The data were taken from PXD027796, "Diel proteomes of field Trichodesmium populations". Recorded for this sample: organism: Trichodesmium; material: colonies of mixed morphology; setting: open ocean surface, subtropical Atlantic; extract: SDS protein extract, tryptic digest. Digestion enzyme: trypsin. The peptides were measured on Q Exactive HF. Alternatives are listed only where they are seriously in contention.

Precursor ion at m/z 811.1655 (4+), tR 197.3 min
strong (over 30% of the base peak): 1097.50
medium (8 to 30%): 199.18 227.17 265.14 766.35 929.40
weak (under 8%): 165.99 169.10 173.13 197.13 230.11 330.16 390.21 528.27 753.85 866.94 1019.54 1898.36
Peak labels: 390.21: y3+; 766.35: y6+; 929.40: y7+; 1097.50: y9+; 227.17: b2+; 528.27: b5+; 1019.54: b9+; 866.94: b16++; 199.18: a2+; 169.10: internal-PA; 197.13: internal-VP; 230.11: internal-TQ
Rank 1: LIDDASKYLGEQVTQAVITVPAYFNDSQR (confidence 90%)
Mods: none; Calculated mass: 3240.6303 Da; Precursor mass error: +0.8 ppm; Share of listed intensity explained: 83%; Bond coverage: 8 of 28